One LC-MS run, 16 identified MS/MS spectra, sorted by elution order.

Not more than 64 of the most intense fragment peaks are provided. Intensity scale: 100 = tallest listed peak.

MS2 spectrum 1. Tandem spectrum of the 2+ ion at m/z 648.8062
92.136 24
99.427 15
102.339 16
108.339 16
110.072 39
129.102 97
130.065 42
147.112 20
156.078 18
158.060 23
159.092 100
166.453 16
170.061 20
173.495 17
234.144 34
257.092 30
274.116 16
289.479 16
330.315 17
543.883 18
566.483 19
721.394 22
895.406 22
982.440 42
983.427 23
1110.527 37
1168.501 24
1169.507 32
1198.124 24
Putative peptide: KWSSTQTDESK
Chance of being right: 99%
Calculated mass: 1295.5994 Da; Mass error: -1.2 ppm; Bonds covered: 5 of 10; Measured neutral mass: 1295.598 Da; Residues the ladder does not order: S4-E9
Interpreted peaks: 159.092: Imm-W, 129.102: y1-18, 982.440: y9, 234.144: y2, 1169.507: y10 iso1, 1168.501: y10, 895.406: y8, 147.112: y1

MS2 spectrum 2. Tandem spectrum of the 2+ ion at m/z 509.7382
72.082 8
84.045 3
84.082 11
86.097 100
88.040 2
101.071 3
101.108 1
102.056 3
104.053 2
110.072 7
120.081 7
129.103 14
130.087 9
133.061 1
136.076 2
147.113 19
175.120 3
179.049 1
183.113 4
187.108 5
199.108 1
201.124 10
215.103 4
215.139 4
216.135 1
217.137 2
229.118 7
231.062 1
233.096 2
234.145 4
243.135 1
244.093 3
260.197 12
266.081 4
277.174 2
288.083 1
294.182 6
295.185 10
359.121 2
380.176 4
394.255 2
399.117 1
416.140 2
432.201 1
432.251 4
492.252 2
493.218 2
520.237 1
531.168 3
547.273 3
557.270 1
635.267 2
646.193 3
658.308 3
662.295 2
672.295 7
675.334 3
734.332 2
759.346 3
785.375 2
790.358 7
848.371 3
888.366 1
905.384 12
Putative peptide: IDDQDGDIK
Chance of being right: 99%
Calculated mass: 1017.4615 Da; Mass error: +0.4 ppm; Bonds covered: 6 of 8; Measured neutral mass: 1017.462 Da; Residues the ladder does not order: D5-D7
Interpreted peaks: 86.097: Imm-L/I, 147.113: y1, 129.103: y1-18, 905.384: y8, 260.197: y2, 84.082: Imm-K-17, 201.124: a2, 130.087: y1-17, 790.358: y7, 229.118: b2, 244.093: DQ internal, 101.071: Imm-Q, 675.334: y6, 547.273: y5, 84.045: Imm-Q-17, 658.308: y6-17, 359.121: DDQ internal, 88.040: Imm-D, 416.140: DQDG internal, 101.108: Imm-K, 888.366: y8-17, 231.062: DD internal, 288.083: DGD internal
Likely also present: LEEATHNVDESER (3+, m/z 510.24): 175.120: y1, 243.135: b2, 520.237: y4, 635.267: y5, 734.332: y6, 848.371: y7

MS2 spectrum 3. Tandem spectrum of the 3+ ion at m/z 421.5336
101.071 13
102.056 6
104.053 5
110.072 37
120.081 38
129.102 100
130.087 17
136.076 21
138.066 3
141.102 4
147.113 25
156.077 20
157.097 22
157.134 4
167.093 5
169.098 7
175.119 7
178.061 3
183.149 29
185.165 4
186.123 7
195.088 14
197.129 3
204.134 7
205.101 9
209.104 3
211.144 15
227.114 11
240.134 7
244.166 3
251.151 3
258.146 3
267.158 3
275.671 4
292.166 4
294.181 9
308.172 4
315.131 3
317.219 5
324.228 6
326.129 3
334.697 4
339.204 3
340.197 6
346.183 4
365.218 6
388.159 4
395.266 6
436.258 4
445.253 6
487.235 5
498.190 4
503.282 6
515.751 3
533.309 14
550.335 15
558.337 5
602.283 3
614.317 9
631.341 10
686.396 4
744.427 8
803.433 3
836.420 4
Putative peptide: TMGHTSDPAAFK
Chance of being right: 99%
Calculated mass: 1261.5761 Da; Mass error: +2.3 ppm; Bonds covered: 7 of 11; Measured neutral mass: 1261.579 Da; Residues the ladder does not order: T1-M2, G3-H4, T5-D7
Interpreted peaks: 129.102: y1-18, 120.081: Imm-F, 110.072: Imm-H, 147.113: y1, 130.087: y1-17, 533.309: y5, 294.181: y2, 205.101: a2, 240.134: PAA internal, 365.218: y3, 104.053: Imm-M, 836.420: y8, 436.258: y4, 326.129: MGH internal, 267.158: y5^2, 515.751: y10^2

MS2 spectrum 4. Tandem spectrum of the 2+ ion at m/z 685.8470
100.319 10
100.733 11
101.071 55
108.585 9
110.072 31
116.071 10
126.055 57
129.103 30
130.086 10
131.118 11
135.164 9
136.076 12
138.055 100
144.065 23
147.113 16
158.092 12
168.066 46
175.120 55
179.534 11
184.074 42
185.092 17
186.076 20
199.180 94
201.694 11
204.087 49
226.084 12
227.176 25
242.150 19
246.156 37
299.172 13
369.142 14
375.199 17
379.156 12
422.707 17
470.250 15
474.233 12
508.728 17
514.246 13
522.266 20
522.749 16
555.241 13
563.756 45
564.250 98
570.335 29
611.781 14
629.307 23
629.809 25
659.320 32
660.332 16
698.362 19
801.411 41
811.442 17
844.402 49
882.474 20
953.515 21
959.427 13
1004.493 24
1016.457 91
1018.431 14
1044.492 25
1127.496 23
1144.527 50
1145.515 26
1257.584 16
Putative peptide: ILQGDGQHFEAR
Chance of being right: 99%
Calculated mass: 1369.6739 Da; Mass error: +4.1 ppm; Bonds covered: 10 of 11; Measured neutral mass: 1369.679 Da; Residues the ladder does not order: G6-Q7
Interpreted peaks: 564.250: y10-17^2, 199.180: a2, 1016.457: y9, 101.071: Imm-Q, 175.120: y1, 1144.527: y10, 844.402: y7, 563.756: y10-18^2, 246.156: y2, 659.320: y5, 110.072: Imm-H, 629.809: y11^2 iso1, 227.176: b2, 629.307: y11^2, 1127.496: y10-17, 522.266: y4, 242.150: LQ internal, 508.728: y9^2, 422.707: y7^2, 375.199: y3, 1257.584: y11, 959.427: y8, 299.172: LQG internal, 158.092: y1-17

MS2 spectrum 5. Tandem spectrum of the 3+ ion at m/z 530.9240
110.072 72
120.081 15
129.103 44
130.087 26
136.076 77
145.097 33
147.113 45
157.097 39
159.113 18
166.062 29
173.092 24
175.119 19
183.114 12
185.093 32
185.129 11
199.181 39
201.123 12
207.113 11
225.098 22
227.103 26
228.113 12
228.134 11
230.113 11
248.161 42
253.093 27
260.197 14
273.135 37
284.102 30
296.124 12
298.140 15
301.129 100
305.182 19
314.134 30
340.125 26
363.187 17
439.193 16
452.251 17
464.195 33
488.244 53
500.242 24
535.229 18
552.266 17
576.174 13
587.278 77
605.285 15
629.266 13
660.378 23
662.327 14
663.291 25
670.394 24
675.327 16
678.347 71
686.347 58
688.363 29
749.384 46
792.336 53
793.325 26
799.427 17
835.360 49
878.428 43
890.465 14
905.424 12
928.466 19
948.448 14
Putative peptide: YHYAQELVSHDTK
Chance of being right: 99%
Calculated mass: 1589.7474 Da; Mass error: +1.7 ppm; Bonds covered: 11 of 12; Measured neutral mass: 1589.750 Da; Residues the ladder does not order: Y1-H2
Interpreted peaks: 301.129: b2, 136.076: Imm-Y, 587.278: y5, 110.072: Imm-H, 686.347: y6, 792.336: b6, 147.113: y1, 129.103: y1-18, 248.161: y2, 273.135: a2, 464.195: b3, 253.093: HD internal, 340.125: SHD internal, 130.087: y1-17, 663.291: b5, 500.242: y4, 173.092: y3-18^2, 225.098: SH internal, 928.466: y8, 535.229: b4, 799.427: y7, 363.187: y3, 439.193: VSHD internal, 905.424: b7

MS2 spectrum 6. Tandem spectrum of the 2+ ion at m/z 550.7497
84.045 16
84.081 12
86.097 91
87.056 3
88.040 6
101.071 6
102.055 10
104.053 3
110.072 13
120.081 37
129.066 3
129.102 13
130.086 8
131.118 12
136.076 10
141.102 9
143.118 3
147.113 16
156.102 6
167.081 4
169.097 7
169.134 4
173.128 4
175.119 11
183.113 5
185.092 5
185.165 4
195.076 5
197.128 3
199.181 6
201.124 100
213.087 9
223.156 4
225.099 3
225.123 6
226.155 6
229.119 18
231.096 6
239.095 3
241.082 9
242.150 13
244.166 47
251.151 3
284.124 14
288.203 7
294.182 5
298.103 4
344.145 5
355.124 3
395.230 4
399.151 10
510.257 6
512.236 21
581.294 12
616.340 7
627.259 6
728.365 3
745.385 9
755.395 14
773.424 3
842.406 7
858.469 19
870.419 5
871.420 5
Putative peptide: EEGGFADTFK
Chance of being right: 99%
Calculated mass: 1099.4822 Da; Mass error: +2.4 ppm; Bonds covered: 7 of 9; Measured neutral mass: 1099.485 Da; Residues the ladder does not order: none
Interpreted peaks: 120.081: Imm-F, 147.113: y1, 84.045: Imm-E-18, 129.102: y1-18, 581.294: y5, 84.081: Imm-K-17, 102.055: a1, 241.082: b2-18, 130.086: y1-17, 842.406: y8, 231.096: a2, 88.040: Imm-D, 510.257: y4, 294.182: y2, 395.230: y3, 298.103: b3-18, 728.365: y6, 355.124: b4-18
Likely also present: DIDPADIDPK (2+, m/z 549.77): 229.119: b2, 244.166: y2, 344.145: b3, 512.236: b5, 627.259: b6, 755.395: y7, 870.419: y8

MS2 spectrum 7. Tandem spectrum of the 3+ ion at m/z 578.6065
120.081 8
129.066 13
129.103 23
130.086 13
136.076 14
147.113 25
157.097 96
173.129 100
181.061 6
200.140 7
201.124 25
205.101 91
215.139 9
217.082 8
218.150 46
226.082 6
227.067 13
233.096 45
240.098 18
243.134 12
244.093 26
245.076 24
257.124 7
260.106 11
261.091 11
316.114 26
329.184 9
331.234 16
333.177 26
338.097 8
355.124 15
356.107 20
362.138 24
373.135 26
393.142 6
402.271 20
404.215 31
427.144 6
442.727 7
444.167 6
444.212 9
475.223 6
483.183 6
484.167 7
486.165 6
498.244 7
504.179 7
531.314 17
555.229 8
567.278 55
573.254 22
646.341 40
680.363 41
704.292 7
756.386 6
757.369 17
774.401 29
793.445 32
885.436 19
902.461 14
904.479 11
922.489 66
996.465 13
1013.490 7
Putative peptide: SLQDEMQQQDEAIAK
Chance of being right: 99%
Calculated mass: 1732.7938 Da; Mass error: +2.2 ppm; Bonds covered: 13 of 14; Measured neutral mass: 1732.798 Da; Residues the ladder does not order: S1-L2
Interpreted peaks: 173.129: a2, 218.150: y2, 646.341: y6, 774.401: y7, 316.114: DEA internal, 373.135: QDE internal, 147.113: y1, 201.124: b2, 129.103: y1-18, 573.254: b5, 402.271: y4, 885.436: y8-17, 757.369: y7-17, 531.314: y5, 331.234: y3, 355.124: QDE-18 internal, 902.461: y8, 130.086: y1-17, 329.184: b3, 444.212: b4, 504.179: QDEM internal, 442.727: y8-18^2, 200.140: y2-18, 1013.490: y9-17, 704.292: b6, 756.386: y7-18

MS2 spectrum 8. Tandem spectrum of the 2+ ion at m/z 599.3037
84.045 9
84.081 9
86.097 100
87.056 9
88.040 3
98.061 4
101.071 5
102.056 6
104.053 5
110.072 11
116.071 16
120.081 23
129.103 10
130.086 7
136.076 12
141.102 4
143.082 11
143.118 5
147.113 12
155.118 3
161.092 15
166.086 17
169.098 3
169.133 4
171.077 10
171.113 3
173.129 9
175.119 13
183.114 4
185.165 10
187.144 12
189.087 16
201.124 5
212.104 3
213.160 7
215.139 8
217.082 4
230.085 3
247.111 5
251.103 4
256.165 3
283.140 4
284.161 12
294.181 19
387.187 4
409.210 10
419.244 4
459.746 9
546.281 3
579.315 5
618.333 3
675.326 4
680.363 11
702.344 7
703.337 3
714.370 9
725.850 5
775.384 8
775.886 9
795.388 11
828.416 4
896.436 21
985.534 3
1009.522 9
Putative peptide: STLTDTGIDFK
Chance of being right: 99%
Calculated mass: 1196.5925 Da; Mass error: +0.3 ppm; Bonds covered: 8 of 10; Measured neutral mass: 1196.593 Da; Residues the ladder does not order: S1-T2, G7-I8
Interpreted peaks: 86.097: Imm-L/I, 120.081: Imm-F, 896.436: y8, 294.181: y2, 189.087: b2, 161.092: a2, 147.113: y1, 187.144: TL-28 internal, 284.161: b3-18, 680.363: y6, 795.388: y7, 129.103: y1-18, 409.210: y3, 171.077: b2-18, 1009.522: y9, 84.081: Imm-K-17, 215.139: TL internal, 130.086: y1-17, 579.315: y5, 143.118: GI-28 internal, 217.082: TD internal, 387.187: DTGI internal, 88.040: Imm-D, 171.113: GI internal

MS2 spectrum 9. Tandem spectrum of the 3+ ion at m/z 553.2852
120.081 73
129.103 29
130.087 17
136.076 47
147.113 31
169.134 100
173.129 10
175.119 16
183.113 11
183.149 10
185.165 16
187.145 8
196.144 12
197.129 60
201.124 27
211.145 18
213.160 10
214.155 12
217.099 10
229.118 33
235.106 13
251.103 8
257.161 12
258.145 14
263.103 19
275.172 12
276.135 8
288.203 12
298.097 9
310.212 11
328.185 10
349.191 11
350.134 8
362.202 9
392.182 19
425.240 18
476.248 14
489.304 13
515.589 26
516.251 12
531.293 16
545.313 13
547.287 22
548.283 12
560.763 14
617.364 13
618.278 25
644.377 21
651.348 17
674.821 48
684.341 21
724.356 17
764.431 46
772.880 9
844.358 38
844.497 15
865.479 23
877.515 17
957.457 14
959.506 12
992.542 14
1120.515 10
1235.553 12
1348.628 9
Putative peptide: IPVLDYIC(cam)HANSQK
Chance of being right: 99%
Calculated mass: 1656.8294 Da; Mass error: +2.6 ppm; Bonds covered: 12 of 13; Measured neutral mass: 1656.834 Da; Residues the ladder does not order: I7-C8
Interpreted peaks: 674.821: y11^2, 136.076: Imm-Y, 147.113: y1, 129.103: y1-18, 515.589: y13^3, 618.278: y10^2, 547.287: y5, 684.341: y6, 392.182: LDY internal, 425.240: PVLD internal, 211.145: b2, 130.087: y1-17, 724.356: y12^2, 957.457: y8, 258.145: y2-17, 560.763: y9^2, 476.248: y4, 275.172: y2, 1235.553: y10, 257.161: y2-18, 310.212: b3, 183.149: a2, 328.185: VLD internal, 1120.515: y9, 362.202: y3, 772.880: y13^2, 1348.628: y11

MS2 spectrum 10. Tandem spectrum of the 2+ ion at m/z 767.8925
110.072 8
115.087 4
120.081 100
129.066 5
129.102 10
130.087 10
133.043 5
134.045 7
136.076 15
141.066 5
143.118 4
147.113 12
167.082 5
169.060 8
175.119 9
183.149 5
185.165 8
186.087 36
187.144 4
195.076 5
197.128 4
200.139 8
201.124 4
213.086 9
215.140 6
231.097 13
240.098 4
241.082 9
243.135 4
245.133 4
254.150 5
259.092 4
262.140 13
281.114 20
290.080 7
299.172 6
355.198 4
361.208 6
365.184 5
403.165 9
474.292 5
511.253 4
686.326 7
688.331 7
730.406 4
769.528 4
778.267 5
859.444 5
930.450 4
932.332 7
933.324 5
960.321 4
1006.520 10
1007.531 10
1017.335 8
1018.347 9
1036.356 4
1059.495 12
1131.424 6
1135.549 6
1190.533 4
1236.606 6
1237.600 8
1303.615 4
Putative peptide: ANLTEFEQQLVDK
Chance of being right: 99%
Calculated mass: 1533.7675 Da; Mass error: +1.9 ppm; Bonds covered: 9 of 12; Measured neutral mass: 1533.770 Da; Residues the ladder does not order: A1-N2, T4-E5
Interpreted peaks: 120.081: Imm-F, 186.087: b2, 262.140: y2, 231.097: TE internal, 147.113: y1, 129.102: y1-18, 1007.531: y8 iso1, 1006.520: y8, 130.087: y1-17, 213.086: TE-18 internal, 169.060: b2-17, 1237.600: y10 iso1, 215.140: LT internal, 1236.606: y10, 361.208: y3, 299.172: b3, 859.444: y7, 474.292: y4, 197.128: LT-18 internal, 730.406: y6, 511.253: b5-18, 187.144: LT-28 internal

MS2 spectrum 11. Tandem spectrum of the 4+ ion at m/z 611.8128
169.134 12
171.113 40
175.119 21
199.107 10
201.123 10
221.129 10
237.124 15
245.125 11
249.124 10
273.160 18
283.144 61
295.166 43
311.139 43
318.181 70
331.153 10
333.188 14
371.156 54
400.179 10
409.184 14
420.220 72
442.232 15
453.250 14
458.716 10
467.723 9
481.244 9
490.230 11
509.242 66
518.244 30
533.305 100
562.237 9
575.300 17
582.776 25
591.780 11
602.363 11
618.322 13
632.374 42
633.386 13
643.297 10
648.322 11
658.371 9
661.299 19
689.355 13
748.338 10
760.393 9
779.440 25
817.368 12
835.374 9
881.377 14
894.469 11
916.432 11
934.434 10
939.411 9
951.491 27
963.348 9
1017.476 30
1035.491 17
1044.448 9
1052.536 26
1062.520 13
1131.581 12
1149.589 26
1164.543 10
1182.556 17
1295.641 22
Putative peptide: GHEHTVSSVTFLPTGDFVLSASR
Chance of being right: 99%
Calculated mass: 2443.2132 Da; Mass error: +3.6 ppm; Bonds covered: 17 of 22; Measured neutral mass: 2443.222 Da; Residues the ladder does not order: G1-T5, A21-S22
Interpreted peaks: 533.305: y5, 420.220: y4, 509.242: b10-18^2, 371.156: PTGD internal, 632.374: y6, 171.113: PT-28 internal, 1017.476: b10-18, 518.244: b10^2, 951.491: y9, 1149.589: y11, 1052.536: y10, 582.776: b11-18^2, 779.440: y7, 1295.641: b12, 175.119: y1, 575.300: y11^2, 1035.491: b10, 1182.556: b11, 409.184: b8-18^2, 333.188: y3, 1131.581: y11-18, 245.125: y2-17, 916.432: b9-18, 591.780: b11^2, 894.469: y8, 648.322: b12^2, 331.153: b6^2, 201.123: TV internal, 1164.543: b11-18, 643.297: b6-18, 458.716: b9-18^2, 934.434: b9, 199.107: PT internal, 221.129: TF-28 internal, 249.124: TF internal, 748.338: b7, 562.237: b5, 467.723: b9^2, 835.374: b8

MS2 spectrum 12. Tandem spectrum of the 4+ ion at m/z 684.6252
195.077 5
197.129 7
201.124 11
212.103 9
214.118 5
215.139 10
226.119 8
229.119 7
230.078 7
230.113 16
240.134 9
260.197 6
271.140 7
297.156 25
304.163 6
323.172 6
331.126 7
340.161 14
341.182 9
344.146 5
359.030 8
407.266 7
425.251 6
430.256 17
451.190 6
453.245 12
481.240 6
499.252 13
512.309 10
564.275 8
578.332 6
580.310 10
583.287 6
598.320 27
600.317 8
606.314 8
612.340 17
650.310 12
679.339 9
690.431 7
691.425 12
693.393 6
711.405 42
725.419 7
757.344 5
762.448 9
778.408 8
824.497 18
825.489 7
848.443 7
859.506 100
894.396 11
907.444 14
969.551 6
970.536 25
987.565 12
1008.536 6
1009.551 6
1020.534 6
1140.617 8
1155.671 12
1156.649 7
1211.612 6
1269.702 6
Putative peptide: VPAATSAIITNDGVGVNPAQPAGNIFLK
Chance of being right: 90%
Calculated mass: 2734.4654 Da; Mass error: +2.3 ppm; Bonds covered: 11 of 27; Measured neutral mass: 2734.472 Da; Residues the ladder does not order: V1-P2, A3-A7, T10-V16, P18-A19, A22-I25, L27-K28
Interpreted peaks: 859.506: y8, 711.405: b8, 598.320: b7, 297.156: PAQ internal, 970.536: y9-17, 824.497: b9, 430.256: y8^2, 340.161: PAGN internal, 499.252: PAATSA internal, 453.245: PAGNI internal, 987.565: y9, 580.310: b7-18, 215.139: IT internal, 341.182: PAAT internal, 212.103: NP internal, 240.134: PAA internal, 762.448: y7, 600.317: PAGNIF internal, 226.119: QP internal, 197.129: b2, 271.140: GVN internal, 407.266: y3, 331.126: TND internal, 230.078: ND internal, 1269.702: y12, 693.393: b8-18, 578.332: y11^2, 260.197: y2, 214.118: VN internal

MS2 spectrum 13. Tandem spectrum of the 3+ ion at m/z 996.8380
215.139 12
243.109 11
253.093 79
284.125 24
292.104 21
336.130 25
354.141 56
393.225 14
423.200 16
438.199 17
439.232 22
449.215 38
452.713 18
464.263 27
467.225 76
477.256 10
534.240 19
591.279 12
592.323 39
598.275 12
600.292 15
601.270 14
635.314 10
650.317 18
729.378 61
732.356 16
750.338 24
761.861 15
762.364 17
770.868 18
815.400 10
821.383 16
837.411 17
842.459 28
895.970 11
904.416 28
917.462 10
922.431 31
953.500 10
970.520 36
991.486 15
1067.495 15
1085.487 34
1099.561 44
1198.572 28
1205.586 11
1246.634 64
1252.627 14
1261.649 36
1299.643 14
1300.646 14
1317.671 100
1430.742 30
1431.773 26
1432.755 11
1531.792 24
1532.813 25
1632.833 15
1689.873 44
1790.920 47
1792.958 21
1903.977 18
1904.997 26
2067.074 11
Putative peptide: HDTLPADATYLTGTTIAFEQLHQAAFR
Chance of being right: 99%
Calculated mass: 2987.4777 Da; Mass error: +4.8 ppm; Bonds covered: 22 of 26; Measured neutral mass: 2987.492 Da; Residues the ladder does not order: H1-D2, P5-A6, A25-R27
Interpreted peaks: 1317.671: y11, 253.093: b2, 467.225: b4, 1246.634: y10, 729.378: y6, 354.141: b3, 1790.920: y16, 1099.561: y9, 1689.873: y15, 592.323: y5, 449.215: b4-18, 1261.649: y23^2, 970.520: y8, 1085.487: b10, 922.431: b9, 1430.742: y12, 904.416: b9-18, 842.459: y7, 1198.572: b11, 464.263: y4, 336.130: b3-18, 284.125: PAD internal, 750.338: b7, 1531.792: y13, 439.232: a4, 534.240: b10-18^2, 770.868: b15-18^2, 1903.977: y17, 650.317: b12^2, 452.713: b9-18^2, 821.383: b8, 1067.495: b10-18, 1632.833: y14, 1300.646: y11-17, 1299.643: b12, 393.225: y3, 1252.627: y23-18^2, 215.139: TL internal, 895.970: y16^2, 2067.074: y18, 635.314: b6, 953.500: y8-17, 477.256: y8-17^2

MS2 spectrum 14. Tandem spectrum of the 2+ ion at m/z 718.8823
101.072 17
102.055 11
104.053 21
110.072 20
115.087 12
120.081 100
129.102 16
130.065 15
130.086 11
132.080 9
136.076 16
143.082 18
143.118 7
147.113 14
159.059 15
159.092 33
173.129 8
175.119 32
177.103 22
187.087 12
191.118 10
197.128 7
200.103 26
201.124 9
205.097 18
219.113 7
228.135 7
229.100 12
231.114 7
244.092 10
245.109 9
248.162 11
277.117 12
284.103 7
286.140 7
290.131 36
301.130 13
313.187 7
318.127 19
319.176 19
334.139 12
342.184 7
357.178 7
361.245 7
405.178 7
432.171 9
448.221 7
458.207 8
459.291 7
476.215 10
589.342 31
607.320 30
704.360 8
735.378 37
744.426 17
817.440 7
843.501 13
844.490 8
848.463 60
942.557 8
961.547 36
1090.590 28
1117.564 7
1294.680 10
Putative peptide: AAGFEIIQGFLDR
Chance of being right: 99%
Calculated mass: 1435.7460 Da; Mass error: +2.8 ppm; Bonds covered: 8 of 12; Measured neutral mass: 1435.750 Da; Residues the ladder does not order: G9-D12
Interpreted peaks: 120.081: Imm-F, 848.463: y7, 735.378: y6, 961.547: y8, 175.119: y1, 607.320: y5, 1090.590: y9, 200.103: b3, 143.082: b2, 101.072: Imm-Q, 334.139: GFE internal, 115.087: a2, 102.055: Imm-E, 1294.680: y11, 476.215: b5, 458.207: b5-18, 448.221: a5, 405.178: AGFE internal

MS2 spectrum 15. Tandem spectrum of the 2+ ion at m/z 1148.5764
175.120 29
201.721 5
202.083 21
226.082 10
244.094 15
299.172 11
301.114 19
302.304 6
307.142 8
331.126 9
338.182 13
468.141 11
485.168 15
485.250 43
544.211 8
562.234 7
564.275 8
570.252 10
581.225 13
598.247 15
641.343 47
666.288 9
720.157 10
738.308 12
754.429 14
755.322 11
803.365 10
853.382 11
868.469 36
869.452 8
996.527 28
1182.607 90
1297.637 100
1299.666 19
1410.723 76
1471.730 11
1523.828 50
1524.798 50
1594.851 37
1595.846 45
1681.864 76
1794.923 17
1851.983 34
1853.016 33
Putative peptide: NSNEGLSALLDWQNLGVFYR
Chance of being right: 99%
Calculated mass: 2295.1284 Da; Mass error: +4.3 ppm; Bonds covered: 14 of 19; Measured neutral mass: 2295.138 Da; Residues the ladder does not order: N1-S2, N3-E4, G5-L6, A8-L9, G16-V17
Interpreted peaks: 1297.637: y10, 1182.607: y9, 1410.723: y11, 1681.864: y14, 641.343: y5, 1595.846: y13 iso1, 485.250: y3, 1594.851: y13, 868.469: y7, 1851.983: y16, 175.120: y1, 996.527: y8, 202.083: b2, 301.114: NEG internal, 485.168: b5-17, 244.094: NE internal, 598.247: b6-17, 754.429: y6, 338.182: y2, 226.082: NE-18 internal, 331.126: SNE internal

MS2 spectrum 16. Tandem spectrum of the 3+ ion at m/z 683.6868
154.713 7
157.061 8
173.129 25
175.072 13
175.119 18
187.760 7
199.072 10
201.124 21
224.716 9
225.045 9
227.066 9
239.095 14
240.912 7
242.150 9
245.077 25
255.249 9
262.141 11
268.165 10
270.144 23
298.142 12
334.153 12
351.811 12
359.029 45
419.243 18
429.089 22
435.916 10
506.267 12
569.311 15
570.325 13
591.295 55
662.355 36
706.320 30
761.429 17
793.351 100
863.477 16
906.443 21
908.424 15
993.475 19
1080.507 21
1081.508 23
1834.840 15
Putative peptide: SSLGPLGMLLSSLSDGDMIR
Chance of being right: 90%
Calculated mass: 2048.0282 Da; Mass error: +5.1 ppm; Bonds covered: 9 of 19; Measured neutral mass: 2048.039 Da; Residues the ladder does not order: L3-L10, G16-D17, M18-I19
Interpreted peaks: 793.351: y7, 591.295: y5, 706.320: y6, 173.129: SL-28 internal, 1081.508: y10 iso1, 270.144: b3-18, 1080.507: y10, 906.443: y8, 201.124: SL internal, 993.475: y9, 175.119: y1, 419.243: y3, 175.072: b2, 268.165: LGP internal, 157.061: b2-18

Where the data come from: The proteins underwent trypsin digestion. Fragmentation type: HCD.